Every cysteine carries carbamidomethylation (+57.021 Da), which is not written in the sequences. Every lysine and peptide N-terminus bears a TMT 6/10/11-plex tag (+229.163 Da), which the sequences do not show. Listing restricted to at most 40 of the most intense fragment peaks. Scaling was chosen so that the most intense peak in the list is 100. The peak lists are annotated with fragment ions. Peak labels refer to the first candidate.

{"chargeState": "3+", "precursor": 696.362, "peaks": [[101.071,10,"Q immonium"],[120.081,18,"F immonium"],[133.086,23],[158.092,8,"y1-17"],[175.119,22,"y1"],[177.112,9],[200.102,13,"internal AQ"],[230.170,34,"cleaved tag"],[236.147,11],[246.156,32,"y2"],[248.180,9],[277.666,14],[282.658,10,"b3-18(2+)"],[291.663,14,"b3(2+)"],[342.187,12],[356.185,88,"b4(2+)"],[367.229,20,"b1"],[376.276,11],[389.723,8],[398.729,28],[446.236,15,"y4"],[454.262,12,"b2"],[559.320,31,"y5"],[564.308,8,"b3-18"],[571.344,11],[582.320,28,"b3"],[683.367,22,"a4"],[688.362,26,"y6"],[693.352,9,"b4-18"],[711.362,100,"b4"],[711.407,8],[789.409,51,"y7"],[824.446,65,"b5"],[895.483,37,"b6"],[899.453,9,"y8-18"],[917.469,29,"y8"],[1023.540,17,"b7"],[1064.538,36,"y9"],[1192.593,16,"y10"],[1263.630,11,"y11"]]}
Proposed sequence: HSQEIAQFQTELAEAR
Posterior probability: 99%
Modified residues: only the fixed ones; Elemental formula: C87[13C]4H144N25[15N]O30; Monoisotopic mass: 2086.0646 Da; Share of listed intensity explained: 85%; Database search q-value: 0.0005; Source protein: Golgin subfamily A member 3 (Golga3, P55937)

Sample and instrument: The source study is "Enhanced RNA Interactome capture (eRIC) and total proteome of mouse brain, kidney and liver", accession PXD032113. The biological material was derived from Mus musculus. Proteins were subjected to digestion with trypsin. Note that the instrument was Orbitrap Fusion Lumos.